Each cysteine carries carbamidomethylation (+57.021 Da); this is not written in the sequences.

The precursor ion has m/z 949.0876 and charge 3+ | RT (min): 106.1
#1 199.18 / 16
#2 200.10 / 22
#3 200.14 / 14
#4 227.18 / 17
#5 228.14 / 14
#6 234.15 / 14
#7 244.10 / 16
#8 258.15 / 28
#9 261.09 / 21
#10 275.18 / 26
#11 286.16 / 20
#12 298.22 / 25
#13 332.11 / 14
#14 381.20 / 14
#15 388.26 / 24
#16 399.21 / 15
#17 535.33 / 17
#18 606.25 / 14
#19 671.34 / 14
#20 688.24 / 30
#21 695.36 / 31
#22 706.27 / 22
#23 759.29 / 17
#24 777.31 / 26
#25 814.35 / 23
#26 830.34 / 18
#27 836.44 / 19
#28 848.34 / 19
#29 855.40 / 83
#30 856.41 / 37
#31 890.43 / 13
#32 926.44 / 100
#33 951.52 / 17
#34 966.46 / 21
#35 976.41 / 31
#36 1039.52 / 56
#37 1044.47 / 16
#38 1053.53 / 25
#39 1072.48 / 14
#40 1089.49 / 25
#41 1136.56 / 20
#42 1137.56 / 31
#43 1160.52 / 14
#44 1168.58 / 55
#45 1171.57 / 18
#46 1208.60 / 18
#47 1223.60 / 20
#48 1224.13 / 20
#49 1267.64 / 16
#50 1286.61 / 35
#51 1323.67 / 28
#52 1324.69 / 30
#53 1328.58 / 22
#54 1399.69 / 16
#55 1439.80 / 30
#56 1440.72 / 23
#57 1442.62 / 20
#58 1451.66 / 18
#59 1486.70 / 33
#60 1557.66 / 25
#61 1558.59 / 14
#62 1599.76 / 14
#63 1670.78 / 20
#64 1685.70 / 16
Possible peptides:
#1 EMMDQAAAQLAQDNCELACCFIQK: 99%
Modifications: only the fixed ones
Calculated mass: 2844.2009 Da
Explained intensity: 44%
Protein: CCR4-NOT transcription complex subunit 1 (CNOT1, A5YKK6)
Position in protein: 1486-1509
Taxon: Homo sapiens
Identified fragments: 275.18 is y2, 388.26 is y3, 535.33 is y4, 695.36 is y5, 855.40 is y6, 926.44 is y7, 1039.52 is y8, 1168.58 is y9, 1328.58 is y10, 1442.62 is y11, 1557.66 is y12, 1685.70 is y13, 261.09 is b2, 706.27 is b6, 777.31 is b7, 848.34 is b8, 976.41 is b9, 1089.49 is b10, 1160.52 is b11, 688.24 is b6-H2O, 759.29 is b7-H2O

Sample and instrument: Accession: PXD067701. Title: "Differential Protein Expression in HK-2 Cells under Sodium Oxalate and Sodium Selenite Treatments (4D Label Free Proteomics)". Origin (species): Homo sapiens. Recorded for this sample: strain: HK-2; material: cells. Digestion protease: trypsin. Measured on Q Exactive (HCD).